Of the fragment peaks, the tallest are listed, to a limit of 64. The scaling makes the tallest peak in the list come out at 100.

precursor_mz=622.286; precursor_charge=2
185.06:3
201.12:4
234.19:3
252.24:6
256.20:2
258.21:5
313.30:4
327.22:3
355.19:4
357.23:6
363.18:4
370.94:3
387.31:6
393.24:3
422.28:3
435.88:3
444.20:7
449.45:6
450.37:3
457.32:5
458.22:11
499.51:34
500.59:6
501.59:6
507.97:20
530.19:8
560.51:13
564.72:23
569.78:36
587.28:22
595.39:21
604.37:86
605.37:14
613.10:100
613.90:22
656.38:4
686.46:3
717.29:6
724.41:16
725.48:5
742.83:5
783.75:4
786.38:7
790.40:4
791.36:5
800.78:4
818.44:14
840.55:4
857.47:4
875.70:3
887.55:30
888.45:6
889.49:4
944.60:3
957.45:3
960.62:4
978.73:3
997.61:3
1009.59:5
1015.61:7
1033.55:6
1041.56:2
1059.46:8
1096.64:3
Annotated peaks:
- 185.06: y1+
- 201.12: a2+
- 357.23: b3+
- 387.31: y3+
- 458.22: y4+
- 499.51: y8-H2O++
- 564.72: y9++
- 595.39: y5+
- 613.10: precursor-H2O++
- 724.41: y6+
- 725.48: y6+ iso1
- 786.38: b6+
- 857.47: b7+
- 887.55: y7+
- 888.45: y7+ iso1
- 944.60: b8+
- 1015.61: y8+
- 1041.56: b9-H2O+
- 1059.46: b9+
Suggested sequence: DLQYEHASDR[+10.0083] (good)
Chemical formula: C45[13C]6H76N12[15N]4O20
Monoisotopic mass: 1242.5504 Da
Bond coverage: 9 of 9
Neutral mass: 1242.557 Da
Residues whose order the peaks leave open: none

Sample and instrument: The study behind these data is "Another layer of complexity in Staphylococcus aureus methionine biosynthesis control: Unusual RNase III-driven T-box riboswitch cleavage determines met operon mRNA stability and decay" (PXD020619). Organism: Staphylococcus aureus subsp. aureus str. Newman. Sample details: strain: Newman; material: cells; medium: chemically defined medium without methionine; treatment: methionine addition after methionine deprivation; dose: 10 mM methionine. The enzyme used for digestion was trypsin. The fragment scans are low resolution (about ±0.5 m/z).